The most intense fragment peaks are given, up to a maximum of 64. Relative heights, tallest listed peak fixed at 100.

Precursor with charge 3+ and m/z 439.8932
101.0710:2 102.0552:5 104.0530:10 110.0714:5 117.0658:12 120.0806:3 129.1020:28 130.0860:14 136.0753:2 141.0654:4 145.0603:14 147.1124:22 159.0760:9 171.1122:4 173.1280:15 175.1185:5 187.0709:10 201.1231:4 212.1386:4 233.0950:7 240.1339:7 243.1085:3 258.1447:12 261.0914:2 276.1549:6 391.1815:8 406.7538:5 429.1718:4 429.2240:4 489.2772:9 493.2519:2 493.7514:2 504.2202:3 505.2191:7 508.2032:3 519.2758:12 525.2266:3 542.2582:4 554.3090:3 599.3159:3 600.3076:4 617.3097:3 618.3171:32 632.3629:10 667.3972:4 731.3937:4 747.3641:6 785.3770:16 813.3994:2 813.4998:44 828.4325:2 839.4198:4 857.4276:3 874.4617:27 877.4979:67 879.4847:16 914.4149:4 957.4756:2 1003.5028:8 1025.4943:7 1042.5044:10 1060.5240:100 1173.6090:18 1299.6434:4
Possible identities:
  GSIGENQIKDEK - confident
PTMs: none
Mass error: +0.4 ppm
From protein: Isoform 4 of Caldesmon (CALD1, Q05682-4)
Location: 201-212
Taxon: Homo sapiens
Residues whose order the peaks leave open: G1-S2, N6-Q7
Identified fragments:
101.0710 2 imm(Q)
102.0552 5 imm(E)
104.0530 10 unassigned
110.0714 5 unassigned
117.0658 12 a2
120.0806 3 unassigned
129.1020 28 y1-H2O
130.0860 14 y1-NH3
136.0753 2 unassigned
141.0654 4 unassigned
145.0603 14 b2
147.1124 22 y1
159.0760 9 internal-GE-CO
171.1122 4 internal-IG
173.1280 15 internal-SI-CO
175.1185 5 unassigned
187.0709 10 internal-GE
201.1231 4 internal-SI
212.1386 4 unassigned
233.0950 7 unassigned
240.1339 7 b3-H2O
243.1085 3 internal-NQ
258.1447 12 b3
261.0914 2 unassigned
276.1549 6 y2
391.1815 8 y3
406.7538 5 unassigned
429.1718 4 internal-GENQ
429.2240 4 y7-NH3^2
489.2772 9 unassigned
493.2519 2 y8-H2O^2
493.7514 2 y8-H2O^2+i
504.2202 3 unassigned
505.2191 7 unassigned
508.2032 3 unassigned
519.2758 12 y4
525.2266 3 unassigned
542.2582 4 unassigned
554.3090 3 unassigned
599.3159 3 unassigned
600.3076 4 unassigned
617.3097 3 unassigned
618.3171 32 unassigned
632.3629 10 y5
667.3972 4 unassigned
731.3937 4 unassigned
747.3641 6 unassigned
785.3770 16 unassigned
813.3994 2 unassigned
813.4998 44 unassigned
828.4325 2 unassigned
839.4198 4 unassigned
857.4276 3 y7-NH3
874.4617 27 y7
877.4979 67 unassigned
879.4847 16 unassigned
914.4149 4 unassigned
957.4756 2 unassigned
1003.5028 8 y8
1025.4943 7 b10-NH3
1042.5044 10 b10
1060.5240 100 y9
1173.6090 18 y10
1299.6434 4 unassigned

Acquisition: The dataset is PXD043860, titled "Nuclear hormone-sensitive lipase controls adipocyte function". Origin (species): Homo sapiens. The protease here was trypsin. Measurements were performed with Q Exactive as the instrument. Peaks come from MaxQuant's processed lists, in which most multiply charged fragments are given as 1+.